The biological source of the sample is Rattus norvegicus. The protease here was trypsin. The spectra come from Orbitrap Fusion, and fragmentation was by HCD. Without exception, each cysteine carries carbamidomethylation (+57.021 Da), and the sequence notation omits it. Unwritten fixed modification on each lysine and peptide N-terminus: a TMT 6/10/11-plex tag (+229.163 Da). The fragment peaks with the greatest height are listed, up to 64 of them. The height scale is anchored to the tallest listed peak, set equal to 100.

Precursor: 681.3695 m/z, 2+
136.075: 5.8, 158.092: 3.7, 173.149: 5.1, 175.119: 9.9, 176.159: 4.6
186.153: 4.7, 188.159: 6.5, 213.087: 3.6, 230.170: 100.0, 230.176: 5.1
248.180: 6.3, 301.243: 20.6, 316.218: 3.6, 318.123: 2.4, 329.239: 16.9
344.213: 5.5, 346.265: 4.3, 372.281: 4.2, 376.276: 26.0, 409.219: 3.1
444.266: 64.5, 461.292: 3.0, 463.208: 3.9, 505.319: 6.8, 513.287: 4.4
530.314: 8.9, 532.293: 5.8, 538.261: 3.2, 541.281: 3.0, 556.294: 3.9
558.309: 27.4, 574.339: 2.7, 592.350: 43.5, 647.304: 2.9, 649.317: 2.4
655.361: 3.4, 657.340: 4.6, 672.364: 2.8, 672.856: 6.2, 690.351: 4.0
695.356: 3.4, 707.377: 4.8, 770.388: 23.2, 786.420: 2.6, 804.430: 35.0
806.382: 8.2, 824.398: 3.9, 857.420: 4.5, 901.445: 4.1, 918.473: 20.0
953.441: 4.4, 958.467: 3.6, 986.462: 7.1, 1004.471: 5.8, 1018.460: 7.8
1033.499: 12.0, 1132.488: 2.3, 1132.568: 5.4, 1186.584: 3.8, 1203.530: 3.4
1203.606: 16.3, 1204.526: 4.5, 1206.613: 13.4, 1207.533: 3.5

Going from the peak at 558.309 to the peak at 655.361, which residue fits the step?
The step is 97.052; proline (P) has residue mass 97.053 and matches it.

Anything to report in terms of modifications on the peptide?
None to report.

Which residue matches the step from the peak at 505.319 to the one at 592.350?
The peaks are 87.031 apart, matching serine (S) with residue mass 87.032.

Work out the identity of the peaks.
376.276  y1
505.319  y2
592.350  y3
707.377  y4
804.430  y5
918.473  y6
1033.499  y7
329.239  b1
444.266  b2
558.309  b3
655.361  b4
770.388  b5
857.420  b6
986.462  b7
574.339  y3-H2O
690.351  y4-NH3
786.420  y5-H2O
901.445  y6-NH3
541.281  b3-NH3
301.243  a1
530.314  a3
958.467  a7
672.364  prec-H2O++
672.856  prec-NH3++
213.087  internal PD
230.170  intact tag

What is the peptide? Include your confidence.
VDNPDSEK
Confidence: confident, 99%
Lower-ranked matches: none